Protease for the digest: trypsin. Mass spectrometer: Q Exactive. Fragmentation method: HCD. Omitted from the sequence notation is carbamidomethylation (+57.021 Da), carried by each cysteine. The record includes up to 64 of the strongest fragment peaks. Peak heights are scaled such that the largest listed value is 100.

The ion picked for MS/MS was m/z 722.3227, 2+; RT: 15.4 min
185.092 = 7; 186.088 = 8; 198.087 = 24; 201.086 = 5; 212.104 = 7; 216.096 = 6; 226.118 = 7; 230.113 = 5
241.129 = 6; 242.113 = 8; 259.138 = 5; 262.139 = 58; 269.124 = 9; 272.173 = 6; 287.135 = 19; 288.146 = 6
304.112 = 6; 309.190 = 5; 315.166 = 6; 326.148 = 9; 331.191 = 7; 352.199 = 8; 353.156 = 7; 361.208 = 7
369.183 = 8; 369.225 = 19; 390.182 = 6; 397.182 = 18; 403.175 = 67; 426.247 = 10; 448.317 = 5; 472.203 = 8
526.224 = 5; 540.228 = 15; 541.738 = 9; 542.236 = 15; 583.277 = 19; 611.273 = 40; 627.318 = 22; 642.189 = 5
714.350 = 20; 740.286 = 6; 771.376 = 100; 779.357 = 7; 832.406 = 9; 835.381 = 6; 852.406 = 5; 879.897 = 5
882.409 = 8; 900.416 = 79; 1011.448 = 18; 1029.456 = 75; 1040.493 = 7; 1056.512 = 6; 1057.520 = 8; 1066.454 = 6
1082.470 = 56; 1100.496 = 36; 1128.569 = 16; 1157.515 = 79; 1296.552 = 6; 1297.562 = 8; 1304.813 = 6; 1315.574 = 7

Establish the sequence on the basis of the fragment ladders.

A precursor at m/z 722.3227 with charge 2+ means a neutral mass of 1442.631 Da.

The y-ion series, read from the C-terminus, with a start of 19.018 (water plus a proton):
y2 272.173: +253.155 = a gap that could be P + R
y3 369.225: +97.052 = P
y4 426.247: +57.022 = G
y6 627.318: +201.071 = a gap that could be N + S
y7 714.350: +87.032 = S
y8 771.376: +57.026 = G
y9 900.416: +129.040 = E
y10 1029.456: +129.040 = E
y11 1100.496: +71.040 = A
y12 1157.515: +57.019 = G
y14 1315.574: +158.059 = a gap that could be A + S, or G + T
From the final y ion to the whole peptide (MH+): 128.06 = a gap that could be Q, or A + G

With a proton (1.007) as the starting point, the b ladder from the N-terminus reads:
b 186.088: +185.081 = a gap that could be A + N, or G + Q
b 287.135: +101.047 = T

Across the two ladders, b 186.088 to the complement of y 1315.574: 57.02 = G

Result: (128.06 Da)GTGAEEGS(201.071 Da)GP(253.155 Da), incomplete where a mass is shown.

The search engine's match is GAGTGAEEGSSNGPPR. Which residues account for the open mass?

128.06: GA, 128.059 by calculation
201.071: SN, 201.075 by calculation
253.155: PR, 253.154 by calculation
The whole peptide comes to 1442.639 Da, against 1442.631 measured.

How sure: 90%
Matched peaks: 272.17 is y2+, 369.23 is y3+, 426.25 is y4+, 627.32 is y6+, 714.35 is y7+, 771.38 is y8+, 900.42 is y9+, 1029.46 is y10+, 1100.50 is y11+, 1157.52 is y12+, 1315.57 is y14+, 186.09 is b3+, 287.14 is b4+, 352.20 is y3-NH3+, 882.41 is y9-H2O+, 1011.45 is y10-H2O+, 1082.47 is y11-H2O+, 541.74 is y11-H2O++, 542.24 is y11-NH3++, 1297.56 is y14-H2O+, 269.12 is b4-H2O+, 326.15 is b5-H2O+, 397.18 is b6-H2O+, 526.22 is b7-H2O+, 259.14 is a4+, 198.09 is int(GTG-H2O), 201.09 is int(AE), 212.10 is int(AGT-H2O), 216.10 is int(GTG), 230.11 is int(AGT)
Further peaks fit a co-eluting peptide: RMDHAPATSDVDK/2 at m/z 721.84, with 262.14 is y2+, 288.15 is b2+, 361.21 is y3+, 403.18 is b3+, 611.27 is b5+, 779.36 is b7+, 832.41 is y8+, 1040.49 is y10+